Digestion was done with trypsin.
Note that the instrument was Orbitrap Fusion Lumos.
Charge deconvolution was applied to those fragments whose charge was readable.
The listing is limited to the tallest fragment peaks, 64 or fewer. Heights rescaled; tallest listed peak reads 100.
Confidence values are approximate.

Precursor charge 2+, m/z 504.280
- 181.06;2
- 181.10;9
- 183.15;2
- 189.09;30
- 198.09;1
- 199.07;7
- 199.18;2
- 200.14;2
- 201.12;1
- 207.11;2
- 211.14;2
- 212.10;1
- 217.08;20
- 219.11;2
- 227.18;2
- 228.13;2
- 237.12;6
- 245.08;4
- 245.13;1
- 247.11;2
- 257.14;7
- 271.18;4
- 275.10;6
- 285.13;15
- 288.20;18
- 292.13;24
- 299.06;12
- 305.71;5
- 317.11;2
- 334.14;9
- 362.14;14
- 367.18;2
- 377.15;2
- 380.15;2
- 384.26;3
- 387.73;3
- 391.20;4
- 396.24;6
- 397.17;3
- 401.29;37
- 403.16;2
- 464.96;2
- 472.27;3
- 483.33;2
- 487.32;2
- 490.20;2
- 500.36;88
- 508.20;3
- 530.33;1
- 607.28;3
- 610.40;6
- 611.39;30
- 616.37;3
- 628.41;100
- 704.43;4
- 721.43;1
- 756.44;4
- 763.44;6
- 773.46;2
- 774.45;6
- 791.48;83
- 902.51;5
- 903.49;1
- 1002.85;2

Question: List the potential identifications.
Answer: {"DTYQVLLR": "99%"}

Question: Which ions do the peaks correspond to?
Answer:
| m/z | ion |
|---|---|
| 288.20 | y2 |
| 401.29 | y3 |
| 500.36 | y4 |
| 628.41 | y5 |
| 791.48 | y6 |
| 396.24 | y6 2+ |
| 217.08 | b2 |
| 380.15 | b3 |
| 508.20 | b4 |
| 607.28 | b5 |
| 271.18 | y2-NH3 |
| 384.26 | y3-NH3 |
| 483.33 | y4-NH3 |
| 611.39 | y5-NH3 |
| 774.45 | y6-NH3 |
| 387.73 | y6-NH3 2+ |
| 199.07 | b2-H2O |
| 362.14 | b3-H2O |
| 490.20 | b4-H2O |
| 189.09 | a2 |
| 199.18 | internal LL-CO |
| 200.14 | internal QV-CO |
| 227.18 | internal LL |
| 228.13 | internal QV |
| 292.13 | internal YQ |
| 391.20 | internal YQV |

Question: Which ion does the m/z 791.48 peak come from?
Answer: m/z: 791.48 | Ion: y6 | Description: the last 6 residues (YQVLLR), charge 1+

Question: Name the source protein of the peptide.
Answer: Nucleolar GTP-binding protein 2 (NOG2, P53742), residues 102 to 109.

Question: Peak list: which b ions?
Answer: b2, b3, b4 and b5.

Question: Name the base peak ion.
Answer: m/z 628.41: y5, the last 5 residues (QVLLR), charge 1+.